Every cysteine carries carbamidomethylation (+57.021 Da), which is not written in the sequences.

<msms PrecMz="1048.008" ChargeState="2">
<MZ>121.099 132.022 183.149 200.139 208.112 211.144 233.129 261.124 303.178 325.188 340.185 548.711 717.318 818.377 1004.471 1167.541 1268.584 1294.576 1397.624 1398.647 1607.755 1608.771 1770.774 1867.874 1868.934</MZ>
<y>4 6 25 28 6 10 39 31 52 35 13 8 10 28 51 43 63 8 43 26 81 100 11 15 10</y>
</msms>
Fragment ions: 303.18 is y2, 717.32 is y6, 818.38 is y7, 1004.47 is y9, 1167.54 is y10, 1268.58 is y11, 1397.62 is y12, 1607.76 is y14, 1867.87 is y16, 325.19 is b3, 200.14 is a2, 183.15 is internal LP-CO, 211.14 is internal LP, 233.13 is internal PY-CO, 261.12 is internal PY, 340.19 is internal PIE, 1608.77 is y14 M+1
Top candidate: NLPYPIETYSVTANNDQR [very strong]
Mods: none
Calculated mass: 2094.0018 Da
Explained intensity: 89%
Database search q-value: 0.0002
Precursor neutral mass: 2094.001 Da

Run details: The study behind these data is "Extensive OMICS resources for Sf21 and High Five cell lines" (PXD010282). The study covers Spodoptera frugiperda and Trichoplusia ni. Proteins were cut into peptides with trypsin. Charge deconvolution was applied to those fragments whose charge was readable.